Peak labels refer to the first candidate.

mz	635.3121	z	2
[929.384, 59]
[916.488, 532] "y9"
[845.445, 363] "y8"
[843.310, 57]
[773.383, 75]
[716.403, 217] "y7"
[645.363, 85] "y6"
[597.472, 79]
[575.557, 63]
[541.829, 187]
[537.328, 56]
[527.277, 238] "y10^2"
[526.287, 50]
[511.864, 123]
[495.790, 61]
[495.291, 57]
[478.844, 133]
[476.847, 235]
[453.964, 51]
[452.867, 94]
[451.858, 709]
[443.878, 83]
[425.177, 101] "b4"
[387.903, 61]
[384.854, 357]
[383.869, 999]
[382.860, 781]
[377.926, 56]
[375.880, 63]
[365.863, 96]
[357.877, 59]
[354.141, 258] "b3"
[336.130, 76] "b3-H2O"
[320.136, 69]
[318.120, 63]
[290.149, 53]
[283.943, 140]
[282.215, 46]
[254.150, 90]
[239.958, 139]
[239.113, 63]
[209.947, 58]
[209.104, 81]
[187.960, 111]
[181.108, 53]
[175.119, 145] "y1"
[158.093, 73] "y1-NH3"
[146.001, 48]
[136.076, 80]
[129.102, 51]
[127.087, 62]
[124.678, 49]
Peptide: DTHAEAANLATR (99%)
Formula: C51H84N18O20; Calculated monoisotopic mass: 1268.6109 Da; Share of listed intensity explained: 26%; Bond coverage: 6 of 11; Observed mass: 1268.610 Da; Residues whose order the peaks leave open: D1-T2, A7-T11

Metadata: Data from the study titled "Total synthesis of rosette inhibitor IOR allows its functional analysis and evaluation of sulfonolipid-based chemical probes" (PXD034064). Protein digestion was performed with trypsin.